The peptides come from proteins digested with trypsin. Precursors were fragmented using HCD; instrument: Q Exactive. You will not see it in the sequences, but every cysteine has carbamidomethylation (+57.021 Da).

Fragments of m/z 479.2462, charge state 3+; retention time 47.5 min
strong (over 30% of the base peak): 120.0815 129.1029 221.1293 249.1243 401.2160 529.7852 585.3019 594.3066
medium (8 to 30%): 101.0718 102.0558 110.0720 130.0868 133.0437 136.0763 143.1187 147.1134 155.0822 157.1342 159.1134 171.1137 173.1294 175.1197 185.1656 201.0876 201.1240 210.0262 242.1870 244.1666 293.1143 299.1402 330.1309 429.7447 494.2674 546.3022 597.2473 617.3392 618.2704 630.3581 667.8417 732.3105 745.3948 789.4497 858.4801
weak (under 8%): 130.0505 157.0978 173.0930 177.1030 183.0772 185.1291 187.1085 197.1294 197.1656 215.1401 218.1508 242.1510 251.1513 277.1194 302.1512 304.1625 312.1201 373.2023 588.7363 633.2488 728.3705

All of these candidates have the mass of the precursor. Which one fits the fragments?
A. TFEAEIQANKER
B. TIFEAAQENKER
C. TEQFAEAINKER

A, namely TFEAEIQANKER. Series b and y, matched ions: 13 for A, 5 for B and 4 for C.

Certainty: 99%
Identified fragments:
101.0718  imm Q
102.0558  imm E
120.0815  imm F
173.0930  int. EA-28
175.1197  y1
183.0772  int. EA-18
201.0876  int. EA
221.1293  a2
242.1510  int. IQ
249.1243  b2
277.1194  int. FE
304.1625  y2
312.1201  int. EAE-18
330.1309  int. EAE
373.2023  y6^2
429.7447  y7^2
494.2674  y8^2
529.7852  y9^2
546.3022  y4
585.3019  y10-18^2
594.3066  y10^2
617.3392  y5
667.8417  y11^2
728.3705  y6-17
745.3948  y6
858.4801  y7